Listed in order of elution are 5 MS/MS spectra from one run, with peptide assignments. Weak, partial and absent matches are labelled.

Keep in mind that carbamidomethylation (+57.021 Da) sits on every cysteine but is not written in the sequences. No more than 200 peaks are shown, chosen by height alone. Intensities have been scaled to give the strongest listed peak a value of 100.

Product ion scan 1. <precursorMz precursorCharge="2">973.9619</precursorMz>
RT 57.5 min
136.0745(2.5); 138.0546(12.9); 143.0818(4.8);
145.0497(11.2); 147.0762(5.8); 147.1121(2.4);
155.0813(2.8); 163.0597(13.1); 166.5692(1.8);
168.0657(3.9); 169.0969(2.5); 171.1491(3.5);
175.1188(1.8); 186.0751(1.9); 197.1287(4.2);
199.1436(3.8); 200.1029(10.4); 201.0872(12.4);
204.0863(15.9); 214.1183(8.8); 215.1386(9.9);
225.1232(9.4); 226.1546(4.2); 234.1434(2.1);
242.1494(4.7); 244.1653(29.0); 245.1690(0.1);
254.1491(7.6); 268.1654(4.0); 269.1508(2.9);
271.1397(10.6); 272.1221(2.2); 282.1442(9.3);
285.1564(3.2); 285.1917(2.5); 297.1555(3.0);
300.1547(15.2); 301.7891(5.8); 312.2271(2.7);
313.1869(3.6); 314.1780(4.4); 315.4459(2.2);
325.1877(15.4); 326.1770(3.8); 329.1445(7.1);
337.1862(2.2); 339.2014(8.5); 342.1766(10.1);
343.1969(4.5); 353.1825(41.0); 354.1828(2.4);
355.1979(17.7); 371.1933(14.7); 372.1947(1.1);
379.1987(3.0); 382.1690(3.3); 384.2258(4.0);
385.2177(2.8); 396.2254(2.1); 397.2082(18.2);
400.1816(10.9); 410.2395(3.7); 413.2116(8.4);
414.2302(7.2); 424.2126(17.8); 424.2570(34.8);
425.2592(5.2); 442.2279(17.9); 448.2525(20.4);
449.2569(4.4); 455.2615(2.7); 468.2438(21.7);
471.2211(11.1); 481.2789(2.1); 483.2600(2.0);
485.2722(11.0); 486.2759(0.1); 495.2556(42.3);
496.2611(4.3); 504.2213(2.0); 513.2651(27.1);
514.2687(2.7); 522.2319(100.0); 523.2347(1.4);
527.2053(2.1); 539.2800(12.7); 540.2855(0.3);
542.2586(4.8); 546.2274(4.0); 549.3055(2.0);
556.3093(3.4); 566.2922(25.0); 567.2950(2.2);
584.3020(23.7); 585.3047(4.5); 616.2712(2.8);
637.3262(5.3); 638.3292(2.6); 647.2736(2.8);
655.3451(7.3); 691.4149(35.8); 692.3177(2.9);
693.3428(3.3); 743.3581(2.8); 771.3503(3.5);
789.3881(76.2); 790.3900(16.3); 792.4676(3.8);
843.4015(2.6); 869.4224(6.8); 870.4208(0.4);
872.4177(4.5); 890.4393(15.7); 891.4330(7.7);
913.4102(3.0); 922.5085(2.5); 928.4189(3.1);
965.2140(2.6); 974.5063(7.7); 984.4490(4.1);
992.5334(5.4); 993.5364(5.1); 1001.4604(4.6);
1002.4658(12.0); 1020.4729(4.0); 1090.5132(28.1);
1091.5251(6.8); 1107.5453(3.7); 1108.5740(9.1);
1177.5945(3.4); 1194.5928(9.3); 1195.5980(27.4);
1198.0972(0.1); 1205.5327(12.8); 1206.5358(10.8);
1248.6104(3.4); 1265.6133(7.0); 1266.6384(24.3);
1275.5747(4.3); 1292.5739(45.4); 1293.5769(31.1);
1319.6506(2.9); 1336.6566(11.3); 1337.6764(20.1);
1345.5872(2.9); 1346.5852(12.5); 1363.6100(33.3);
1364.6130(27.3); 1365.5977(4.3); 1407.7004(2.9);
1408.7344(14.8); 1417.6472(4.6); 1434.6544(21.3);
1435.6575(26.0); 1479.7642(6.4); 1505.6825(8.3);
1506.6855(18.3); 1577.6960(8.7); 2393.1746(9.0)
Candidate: ELGAAAAASDAETPGIPT(+79.97)PK (prob. 0.99)
Precursor mass error: +3.0 ppm
Explained intensity: 62%
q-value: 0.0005
Neutral mass: 1945.909 Da
Identified fragments:
m/z 143.0818: int. AA
m/z 147.1121: y1
m/z 155.0813: int. PG
m/z 200.1029: int. GAA
m/z 201.0872: int. AE
m/z 214.1183: int. AAA
m/z 215.1386: a2
m/z 225.1232: b2-H2O
m/z 226.1546: y2-H2O
m/z 242.1494: int. LGA
m/z 244.1653: y2
m/z 245.1690: y2 M+1
m/z 268.1654: int. PGI
m/z 271.1397: int. GAAA
m/z 282.1442: b3-H2O
m/z 285.1564: int. AAAA
m/z 300.1547: b3
m/z 313.1869: int. LGAA
m/z 343.1969: a4
m/z 353.1825: b4-H2O
m/z 354.1828: b4-H2O M+1
m/z 371.1933: b4
m/z 372.1947: b4 M+1
m/z 414.2302: a5
m/z 424.2570: y4-H3PO4
m/z 425.2592: y4-H3PO4 M+1
m/z 442.2279: b5
m/z 485.2722: a6
m/z 486.2759: a6 M+1
m/z 495.2556: b6-H2O
m/z 496.2611: b6-H2O M+1
m/z 504.2213: y4-H2O
m/z 513.2651: b6
m/z 514.2687: b6 M+1
m/z 522.2319: y4
m/z 523.2347: y4 M+1
m/z 546.2274: int. PGIPT(+79.97)
m/z 556.3093: a7
m/z 566.2922: b7-H2O
m/z 567.2950: b7-H2O M+1
m/z 584.3020: b7
m/z 585.3047: b7 M+1
m/z 637.3262: b8-H2O
m/z 638.3292: b8-H2O M+1
m/z 655.3451: b8
m/z 691.4149: y7-H3PO4
m/z 789.3881: y7
m/z 790.3900: y7 M+1
m/z 872.4177: y8-H2O
m/z 890.4393: y8
m/z 992.5334: y10-H3PO4
m/z 993.5364: y10-H3PO4 M+1
m/z 1001.4604: y9-H2O
m/z 1090.5132: y10
m/z 1091.5251: y10 M+1
m/z 1194.5928: y12-H3PO4
m/z 1205.5327: y11
m/z 1206.5358: y11 M+1
m/z 1292.5739: y12
m/z 1293.5769: y12 M+1
m/z 1345.5872: y13-H2O
m/z 1346.5852: y13-NH3
m/z 1363.6100: y13
m/z 1364.6130: y13 M+1
m/z 1407.7004: y15-H3PO4
m/z 1434.6544: y14
m/z 1435.6575: y14 M+1
m/z 1505.6825: y15

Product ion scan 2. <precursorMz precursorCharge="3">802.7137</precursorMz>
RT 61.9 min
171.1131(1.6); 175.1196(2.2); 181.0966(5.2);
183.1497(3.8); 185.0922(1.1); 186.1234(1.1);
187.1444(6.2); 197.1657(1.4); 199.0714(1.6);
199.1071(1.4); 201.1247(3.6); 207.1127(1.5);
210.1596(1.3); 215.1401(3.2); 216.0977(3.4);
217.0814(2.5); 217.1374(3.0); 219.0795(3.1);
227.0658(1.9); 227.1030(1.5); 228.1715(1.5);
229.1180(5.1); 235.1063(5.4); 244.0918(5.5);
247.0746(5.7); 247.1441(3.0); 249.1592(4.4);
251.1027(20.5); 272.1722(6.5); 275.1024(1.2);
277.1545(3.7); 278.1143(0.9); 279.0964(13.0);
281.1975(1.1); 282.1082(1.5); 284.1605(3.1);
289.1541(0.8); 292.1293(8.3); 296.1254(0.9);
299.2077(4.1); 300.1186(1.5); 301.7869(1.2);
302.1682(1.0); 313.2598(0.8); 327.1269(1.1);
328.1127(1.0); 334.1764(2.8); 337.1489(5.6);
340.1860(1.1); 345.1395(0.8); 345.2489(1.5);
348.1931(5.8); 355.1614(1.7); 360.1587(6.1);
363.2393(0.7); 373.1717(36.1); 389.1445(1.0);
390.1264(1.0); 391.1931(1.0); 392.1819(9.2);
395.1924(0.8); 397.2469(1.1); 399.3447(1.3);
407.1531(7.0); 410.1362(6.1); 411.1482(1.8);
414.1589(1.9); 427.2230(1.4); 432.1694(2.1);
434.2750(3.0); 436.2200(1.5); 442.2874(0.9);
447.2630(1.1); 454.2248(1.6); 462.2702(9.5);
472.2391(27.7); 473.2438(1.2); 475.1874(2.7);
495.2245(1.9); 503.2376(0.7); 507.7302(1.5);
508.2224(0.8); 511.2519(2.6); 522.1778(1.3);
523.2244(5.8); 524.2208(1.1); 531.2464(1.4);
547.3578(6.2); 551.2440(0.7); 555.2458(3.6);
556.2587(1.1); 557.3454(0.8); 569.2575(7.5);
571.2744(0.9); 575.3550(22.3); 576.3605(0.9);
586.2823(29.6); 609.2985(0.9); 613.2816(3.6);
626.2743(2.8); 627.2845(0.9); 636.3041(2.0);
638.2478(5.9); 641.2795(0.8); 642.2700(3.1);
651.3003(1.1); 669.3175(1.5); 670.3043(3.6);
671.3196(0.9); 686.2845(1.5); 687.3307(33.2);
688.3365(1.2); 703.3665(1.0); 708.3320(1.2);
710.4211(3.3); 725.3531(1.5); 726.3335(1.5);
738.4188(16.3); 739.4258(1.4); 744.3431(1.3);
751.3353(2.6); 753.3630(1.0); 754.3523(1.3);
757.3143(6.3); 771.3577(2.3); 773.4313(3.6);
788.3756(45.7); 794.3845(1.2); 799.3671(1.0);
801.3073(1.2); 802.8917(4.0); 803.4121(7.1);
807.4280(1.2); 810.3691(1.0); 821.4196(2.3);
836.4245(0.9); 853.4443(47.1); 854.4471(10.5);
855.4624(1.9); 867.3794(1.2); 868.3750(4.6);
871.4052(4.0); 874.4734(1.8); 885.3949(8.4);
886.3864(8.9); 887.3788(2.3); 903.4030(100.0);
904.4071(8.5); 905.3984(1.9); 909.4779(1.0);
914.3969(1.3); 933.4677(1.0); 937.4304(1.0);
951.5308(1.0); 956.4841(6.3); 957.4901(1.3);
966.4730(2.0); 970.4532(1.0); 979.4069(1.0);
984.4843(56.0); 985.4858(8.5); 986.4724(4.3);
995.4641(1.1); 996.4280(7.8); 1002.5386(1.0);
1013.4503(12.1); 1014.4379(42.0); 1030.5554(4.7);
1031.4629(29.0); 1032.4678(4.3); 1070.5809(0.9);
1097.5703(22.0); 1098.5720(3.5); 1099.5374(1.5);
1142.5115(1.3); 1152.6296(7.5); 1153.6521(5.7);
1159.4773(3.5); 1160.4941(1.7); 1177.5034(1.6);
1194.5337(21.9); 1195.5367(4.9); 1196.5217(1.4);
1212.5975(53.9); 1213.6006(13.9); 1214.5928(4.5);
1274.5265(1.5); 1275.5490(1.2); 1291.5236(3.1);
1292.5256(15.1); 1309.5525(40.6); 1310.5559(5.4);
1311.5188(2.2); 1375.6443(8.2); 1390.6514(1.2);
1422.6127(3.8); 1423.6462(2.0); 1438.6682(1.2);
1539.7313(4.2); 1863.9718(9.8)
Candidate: KVAYLYDMIDYQDTTNVD(-18.01)EK (prob. 0.80) or KVAYLYDMIDYQDTTNVDE(-18.01)K (prob. 0.10)
Neutral mass: 2405.119 Da
Identified fragments (top candidate):
m/z 171.1131: int. VA
m/z 199.0714: int. D(-18.01)E-CO
m/z 201.1247: int. ID-CO
m/z 207.1127: int. AY-CO
m/z 210.1596: b2-H2O
m/z 216.0977: int. TN
m/z 217.0814: int. DT
m/z 219.0795: int. DM-CO
m/z 227.0658: int. D(-18.01)E
m/z 228.1715: b2
m/z 229.1180: int. ID
m/z 235.1063: int. AY
m/z 244.0918: int. QD
m/z 247.0746: int. DM
m/z 249.1592: int. YL-CO
m/z 251.1027: int. YD-CO
m/z 277.1545: int. YL
m/z 279.0964: int. YD
m/z 281.1975: b3-H2O
m/z 292.1293: int. YQ
m/z 299.2077: b3
m/z 327.1269: int. QDT-H2O
m/z 334.1764: int. VAY
m/z 345.1395: int. QDT
m/z 348.1931: int. AYL
m/z 355.1614: y3-H2O
m/z 360.1587: int. DMI
m/z 373.1717: y3
m/z 392.1819: int. LYD
m/z 407.1531: int. DYQ
m/z 410.1362: int. YDM
m/z 427.2230: b7²⁺
m/z 432.1694: int. DTTN
m/z 434.2750: a4
m/z 447.2630: int. VAYL
m/z 454.2248: y4-H2O
m/z 462.2702: b4
m/z 472.2391: y4
m/z 473.2438: y4 M+1
m/z 475.1874: int. DMID
m/z 511.2519: int. AYLY
m/z 523.2244: int. LYDM
m/z 547.3578: a5
m/z 555.2458: int. YLYD
m/z 557.3454: b5-H2O
m/z 569.2575: y5-NH3
m/z 575.3550: b5
m/z 576.3605: b5 M+1
m/z 586.2823: y5
m/z 669.3175: y6-H2O
m/z 670.3043: y6-NH3
m/z 687.3307: y6
m/z 688.3365: y6 M+1
m/z 710.4211: a6
m/z 738.4188: b6
m/z 739.4258: b6 M+1
m/z 771.3577: y7-NH3
m/z 788.3756: y7
m/z 836.4245: b7-NH3
m/z 853.4443: b7
m/z 854.4471: b7 M+1
m/z 885.3949: y8-H2O
m/z 903.4030: y8
m/z 904.4071: y8 M+1
m/z 956.4841: a8
m/z 957.4901: a8 M+1
m/z 966.4730: b8-H2O
m/z 984.4843: b8
m/z 985.4858: b8 M+1
m/z 1013.4503: y9-H2O
m/z 1014.4379: y9-NH3
m/z 1031.4629: y9
m/z 1032.4678: y9 M+1
m/z 1097.5703: b9
m/z 1098.5720: b9 M+1
m/z 1177.5034: y10-NH3
m/z 1194.5337: y10
m/z 1195.5367: y10 M+1
m/z 1212.5975: b10
m/z 1213.6006: b10 M+1
m/z 1292.5256: y11-NH3
m/z 1309.5525: y11
m/z 1310.5559: y11 M+1

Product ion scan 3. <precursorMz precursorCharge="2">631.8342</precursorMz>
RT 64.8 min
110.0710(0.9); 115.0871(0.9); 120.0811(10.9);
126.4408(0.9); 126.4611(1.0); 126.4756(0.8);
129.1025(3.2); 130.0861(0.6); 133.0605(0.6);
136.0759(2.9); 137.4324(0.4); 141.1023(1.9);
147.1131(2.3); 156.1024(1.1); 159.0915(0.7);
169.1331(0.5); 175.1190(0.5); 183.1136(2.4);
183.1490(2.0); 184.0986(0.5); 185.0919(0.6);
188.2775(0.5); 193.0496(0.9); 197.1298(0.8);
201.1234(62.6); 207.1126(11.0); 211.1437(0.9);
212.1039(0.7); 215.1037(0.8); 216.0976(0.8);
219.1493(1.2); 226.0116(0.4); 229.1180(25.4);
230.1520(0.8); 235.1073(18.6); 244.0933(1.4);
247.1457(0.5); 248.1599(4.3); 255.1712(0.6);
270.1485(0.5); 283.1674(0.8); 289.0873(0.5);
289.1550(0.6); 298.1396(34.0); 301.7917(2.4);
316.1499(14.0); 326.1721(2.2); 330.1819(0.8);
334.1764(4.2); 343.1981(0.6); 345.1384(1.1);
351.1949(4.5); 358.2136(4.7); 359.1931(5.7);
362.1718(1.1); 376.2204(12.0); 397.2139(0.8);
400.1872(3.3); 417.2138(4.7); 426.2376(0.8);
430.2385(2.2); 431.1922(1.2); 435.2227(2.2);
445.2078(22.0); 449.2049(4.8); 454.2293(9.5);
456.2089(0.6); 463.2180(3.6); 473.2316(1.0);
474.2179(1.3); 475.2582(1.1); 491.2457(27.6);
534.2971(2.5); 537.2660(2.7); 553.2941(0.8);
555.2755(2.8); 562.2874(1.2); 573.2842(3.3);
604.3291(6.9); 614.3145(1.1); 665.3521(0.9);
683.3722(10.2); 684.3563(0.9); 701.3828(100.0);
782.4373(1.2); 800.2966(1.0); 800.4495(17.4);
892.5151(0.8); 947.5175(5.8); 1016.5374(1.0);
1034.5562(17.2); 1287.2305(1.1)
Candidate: DISFVPLN(+0.98)QTK (prob. 0.99)
Precursor mass error: -1.2 ppm
Explained intensity: 87%
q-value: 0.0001
Neutral mass: 1261.654 Da
Identified fragments:
m/z 120.0811: imm. F
m/z 129.1025: y1-H2O
m/z 130.0861: y1-NH3
m/z 147.1131: y1
m/z 169.1331: int. VP-CO
m/z 183.1490: int. PL-CO
m/z 197.1298: int. VP
m/z 201.1234: a2
m/z 207.1126: int. SF-CO
m/z 211.1437: int. PL
m/z 216.0976: int. N(+0.98)Q-CO
m/z 219.1493: int. FV-CO
m/z 229.1180: b2
m/z 230.1520: y2-H2O
m/z 235.1073: int. SF
m/z 244.0933: int. N(+0.98)Q
m/z 247.1457: int. FV
m/z 248.1599: y2
m/z 298.1396: b3-H2O
m/z 316.1499: b3
m/z 326.1721: int. PLN(+0.98)
m/z 334.1764: int. SFV
m/z 345.1384: int. N(+0.98)QT
m/z 351.1949: y6²⁺
m/z 359.1931: y3-NH3
m/z 376.2204: y3
m/z 435.2227: a4
m/z 445.2078: b4-H2O
m/z 454.2293: int. PLN(+0.98)Q
m/z 463.2180: b4
m/z 473.2316: y4-H2O
m/z 474.2179: y4-NH3
m/z 491.2457: y4
m/z 555.2755: int. PLN(+0.98)QT
m/z 562.2874: b5
m/z 604.3291: y5
m/z 683.3722: y6-H2O
m/z 684.3563: y6-NH3
m/z 701.3828: y6
m/z 782.4373: y7-H2O
m/z 800.4495: y7
m/z 947.5175: y8
m/z 1016.5374: y9-H2O
m/z 1034.5562: y9

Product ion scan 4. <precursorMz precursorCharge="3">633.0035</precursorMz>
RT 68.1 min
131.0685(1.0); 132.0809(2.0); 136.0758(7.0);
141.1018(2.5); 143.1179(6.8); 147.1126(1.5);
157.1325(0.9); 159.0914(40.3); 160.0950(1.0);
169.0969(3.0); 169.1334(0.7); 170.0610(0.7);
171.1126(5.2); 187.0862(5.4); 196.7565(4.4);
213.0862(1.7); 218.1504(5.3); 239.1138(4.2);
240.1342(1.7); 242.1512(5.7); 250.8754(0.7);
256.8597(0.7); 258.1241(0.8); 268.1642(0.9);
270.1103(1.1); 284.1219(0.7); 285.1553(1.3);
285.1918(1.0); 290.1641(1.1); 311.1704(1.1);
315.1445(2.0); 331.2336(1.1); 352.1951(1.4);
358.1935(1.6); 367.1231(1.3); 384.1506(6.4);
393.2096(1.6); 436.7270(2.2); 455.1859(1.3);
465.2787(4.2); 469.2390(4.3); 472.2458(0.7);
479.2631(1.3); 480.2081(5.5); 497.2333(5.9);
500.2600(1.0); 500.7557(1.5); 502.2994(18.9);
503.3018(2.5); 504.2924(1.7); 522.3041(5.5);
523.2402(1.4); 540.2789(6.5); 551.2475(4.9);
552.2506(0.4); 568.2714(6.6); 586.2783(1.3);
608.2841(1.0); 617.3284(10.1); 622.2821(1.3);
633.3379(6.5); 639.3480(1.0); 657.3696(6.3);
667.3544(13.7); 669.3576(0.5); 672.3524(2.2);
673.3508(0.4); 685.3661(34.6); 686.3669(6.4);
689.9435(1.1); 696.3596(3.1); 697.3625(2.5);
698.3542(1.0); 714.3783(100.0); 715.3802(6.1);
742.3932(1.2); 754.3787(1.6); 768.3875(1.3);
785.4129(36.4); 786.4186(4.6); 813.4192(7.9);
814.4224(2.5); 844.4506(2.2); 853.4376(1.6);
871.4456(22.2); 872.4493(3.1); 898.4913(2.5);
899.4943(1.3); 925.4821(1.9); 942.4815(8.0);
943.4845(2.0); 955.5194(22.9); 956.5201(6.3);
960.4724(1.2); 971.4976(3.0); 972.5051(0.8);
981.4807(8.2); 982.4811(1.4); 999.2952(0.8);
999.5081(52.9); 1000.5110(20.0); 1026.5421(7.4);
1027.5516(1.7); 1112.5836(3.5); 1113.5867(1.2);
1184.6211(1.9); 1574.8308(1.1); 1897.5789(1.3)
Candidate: HTLLGYWAGIAPDGNLAK (prob. 0.99)
Precursor mass error: -0.4 ppm
Explained intensity: 85%
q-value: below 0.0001
Neutral mass: 1895.989 Da
Identified fragments:
m/z 136.0758: imm. Y
m/z 141.1018: int. AP-CO
m/z 143.1179: int. LG-CO
m/z 147.1126: y1
m/z 159.0914: imm. W
m/z 160.0950: imm. W M+1
m/z 169.0969: int. AP
m/z 171.1126: int. LG
m/z 213.0862: int. PD
m/z 218.1504: y2
m/z 239.1138: b2
m/z 242.1512: int. AGI
m/z 258.1241: int. WA
m/z 270.1103: int. PDG
m/z 284.1219: int. APD
m/z 285.1553: int. GNL
m/z 315.1445: int. WAG
m/z 331.2336: y3
m/z 352.1951: b3
m/z 384.1506: int. PDGN
m/z 393.2096: y8²⁺
m/z 465.2787: b4
m/z 497.2333: int. PDGNL
m/z 500.2600: b9²⁺
m/z 502.2994: y5
m/z 503.3018: y5 M+1
m/z 504.2924: b5-H2O
m/z 522.3041: b5
m/z 568.2714: int. PDGNLA
m/z 617.3284: y6
m/z 657.3696: a6
m/z 667.3544: b6-H2O
m/z 685.3661: b6
m/z 686.3669: b6 M+1
m/z 696.3596: y7-H2O
m/z 697.3625: y7-H2O M+1
m/z 698.3542: b13²⁺
m/z 714.3783: y7
m/z 715.3802: y7 M+1
m/z 768.3875: y8-NH3
m/z 785.4129: y8
m/z 786.4186: y8 M+1
m/z 853.4376: b7-H2O
m/z 871.4456: b7
m/z 872.4493: b7 M+1
m/z 898.4913: y9
m/z 899.4943: y9 M+1
m/z 942.4815: b8
m/z 943.4845: b8 M+1
m/z 955.5194: y10
m/z 956.5201: y10 M+1
m/z 981.4807: b9-H2O
m/z 982.4811: b9-H2O M+1
m/z 999.5081: b9
m/z 1000.5110: b9 M+1
m/z 1026.5421: y11
m/z 1027.5516: y11 M+1
m/z 1112.5836: b10
m/z 1113.5867: b10 M+1

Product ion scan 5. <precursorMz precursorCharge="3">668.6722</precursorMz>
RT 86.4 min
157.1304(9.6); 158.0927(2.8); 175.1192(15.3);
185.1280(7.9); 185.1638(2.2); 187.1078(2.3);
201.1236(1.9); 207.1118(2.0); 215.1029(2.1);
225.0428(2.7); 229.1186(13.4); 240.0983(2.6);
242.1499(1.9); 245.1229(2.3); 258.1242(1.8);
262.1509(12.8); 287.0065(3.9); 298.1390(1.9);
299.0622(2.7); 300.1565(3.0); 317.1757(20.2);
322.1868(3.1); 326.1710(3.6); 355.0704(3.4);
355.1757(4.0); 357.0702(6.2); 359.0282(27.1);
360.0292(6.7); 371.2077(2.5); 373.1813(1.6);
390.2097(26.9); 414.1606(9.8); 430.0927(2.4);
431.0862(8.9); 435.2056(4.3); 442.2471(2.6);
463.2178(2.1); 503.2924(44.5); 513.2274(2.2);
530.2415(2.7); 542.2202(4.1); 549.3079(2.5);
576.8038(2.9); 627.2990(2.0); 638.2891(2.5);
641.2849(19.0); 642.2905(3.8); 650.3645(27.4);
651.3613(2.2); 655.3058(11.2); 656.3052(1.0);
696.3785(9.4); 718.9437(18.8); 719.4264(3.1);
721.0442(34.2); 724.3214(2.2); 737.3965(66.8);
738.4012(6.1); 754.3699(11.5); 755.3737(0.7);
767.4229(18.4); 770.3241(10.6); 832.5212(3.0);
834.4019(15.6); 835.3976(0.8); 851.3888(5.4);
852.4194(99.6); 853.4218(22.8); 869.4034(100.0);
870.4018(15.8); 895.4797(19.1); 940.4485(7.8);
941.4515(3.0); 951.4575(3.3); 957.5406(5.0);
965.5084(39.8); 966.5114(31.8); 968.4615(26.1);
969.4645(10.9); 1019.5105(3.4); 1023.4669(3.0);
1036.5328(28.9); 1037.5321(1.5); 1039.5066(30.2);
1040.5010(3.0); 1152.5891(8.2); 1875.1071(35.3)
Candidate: VPSNDQIDVALN(+0.98)SFLQSR (prob. 0.98)
Precursor mass error: -0.6 ppm
Explained intensity: 73%
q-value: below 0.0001
Neutral mass: 2002.995 Da
Identified fragments:
m/z 158.0927: y1-NH3
m/z 175.1192: y1
m/z 185.1280: int. AL
m/z 187.1078: int. DV-CO
m/z 201.1236: int. ID-CO
m/z 215.1029: int. DV
m/z 229.1186: int. ID
m/z 242.1499: int. QI
m/z 245.1229: y2-NH3
m/z 262.1509: y2
m/z 300.1565: int. ALN(+0.98)
m/z 317.1757: y5-NH3²⁺
m/z 373.1813: y3-NH3
m/z 390.2097: y3
m/z 414.1606: int. PSND
m/z 463.2178: int. LN(+0.98)SF
m/z 503.2924: y4
m/z 513.2274: b5
m/z 542.2202: int. PSNDQ
m/z 641.2849: b6
m/z 642.2905: b6 M+1
m/z 650.3645: y5
m/z 655.3058: int. PSNDQI
m/z 656.3052: int. PSNDQI M+1
m/z 737.3965: y6
m/z 738.4012: y6 M+1
m/z 754.3699: b7
m/z 755.3737: b7 M+1
m/z 834.4019: y7-H2O
m/z 835.3976: y7-H2O M+1
m/z 851.3888: b8-H2O
m/z 852.4194: y7
m/z 853.4218: y7 M+1
m/z 869.4034: b8
m/z 870.4018: b8 M+1
m/z 951.4575: b9-NH3
m/z 965.5084: y8
m/z 966.5114: y8 M+1
m/z 968.4615: b9
m/z 969.4645: b9 M+1
m/z 1019.5105: y9-NH3
m/z 1036.5328: y9
m/z 1037.5321: y9 M+1
m/z 1039.5066: b10
m/z 1040.5010: b10 M+1
m/z 1152.5891: b11

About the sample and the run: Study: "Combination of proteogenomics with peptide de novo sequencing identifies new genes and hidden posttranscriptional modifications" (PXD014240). The specimen is from Sordaria macrospora. Digestion: trypsin.